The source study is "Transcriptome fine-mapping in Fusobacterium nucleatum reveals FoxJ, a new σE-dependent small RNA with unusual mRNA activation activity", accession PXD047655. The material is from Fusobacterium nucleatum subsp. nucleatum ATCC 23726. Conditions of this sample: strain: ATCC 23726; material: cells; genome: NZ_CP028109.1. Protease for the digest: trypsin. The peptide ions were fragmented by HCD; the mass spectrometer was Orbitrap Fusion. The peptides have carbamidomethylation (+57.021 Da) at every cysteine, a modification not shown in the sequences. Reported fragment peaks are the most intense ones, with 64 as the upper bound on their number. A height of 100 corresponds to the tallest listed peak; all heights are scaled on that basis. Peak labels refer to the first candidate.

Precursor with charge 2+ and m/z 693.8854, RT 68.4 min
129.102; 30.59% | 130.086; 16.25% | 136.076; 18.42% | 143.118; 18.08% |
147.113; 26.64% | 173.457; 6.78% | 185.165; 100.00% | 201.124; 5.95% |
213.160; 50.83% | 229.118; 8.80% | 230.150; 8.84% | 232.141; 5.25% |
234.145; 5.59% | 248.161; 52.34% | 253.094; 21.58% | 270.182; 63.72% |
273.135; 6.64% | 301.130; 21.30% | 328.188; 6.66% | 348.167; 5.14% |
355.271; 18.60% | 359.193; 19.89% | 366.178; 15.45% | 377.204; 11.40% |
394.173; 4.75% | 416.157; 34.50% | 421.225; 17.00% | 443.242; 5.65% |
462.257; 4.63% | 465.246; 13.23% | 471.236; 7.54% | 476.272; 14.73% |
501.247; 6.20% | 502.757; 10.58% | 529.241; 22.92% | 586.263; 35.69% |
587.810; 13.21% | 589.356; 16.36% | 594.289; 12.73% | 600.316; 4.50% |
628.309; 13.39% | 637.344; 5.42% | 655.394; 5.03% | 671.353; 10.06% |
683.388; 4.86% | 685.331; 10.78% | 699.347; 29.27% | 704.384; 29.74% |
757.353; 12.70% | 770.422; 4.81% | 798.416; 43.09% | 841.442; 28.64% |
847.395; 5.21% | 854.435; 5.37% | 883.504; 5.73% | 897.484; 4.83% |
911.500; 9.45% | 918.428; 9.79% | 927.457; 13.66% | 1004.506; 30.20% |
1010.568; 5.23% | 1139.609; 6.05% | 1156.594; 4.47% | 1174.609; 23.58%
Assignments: 147.113 -> y1; 248.161 -> y2; 377.204 -> y3; 476.272 -> y4; 589.356 -> y5; 704.384 -> y6; 841.442 -> y7; 421.225 -> y7^2+; 1004.506 -> y8; 502.757 -> y8^2+; 1174.609 -> y10; 587.810 -> y10^2+; 637.344 -> y11^2+; 213.160 -> b2; 270.182 -> b3; 683.388 -> b6; 798.416 -> b7; 911.500 -> b8; 1010.568 -> b9; 1139.609 -> b10; 129.102 -> y1-18; 130.086 -> y1-17; 230.150 -> y2-18; 359.193 -> y3-18; 1156.594 -> y10-18; 185.165 -> a2; 655.394 -> a6; 770.422 -> a7; 883.504 -> a8; 201.124 -> internal DI-28; 229.118 -> internal DI; 253.094 -> internal HD; 273.135 -> internal YH-28; 301.130 -> internal YH; 328.188 -> internal DIV; 366.178 -> internal HDI; 416.157 -> internal YHD; 465.246 -> internal HDIV; 471.236 -> internal GIYH; 529.241 -> internal IYHD; 136.076 -> imm Y
Ranked matches: {"LVGIYHDIVETK": "firm"}
Modified residues: none; Molecular formula: C64H103N15O19; Calculated monoisotopic mass: 1385.7555 Da; Bonds covered: 11 of 11; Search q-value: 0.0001; Source protein: ParB/Sulfiredoxin domain-containing protein (HMPREF0397_1791, D5RF06); Organism: Fusobacterium nucleatum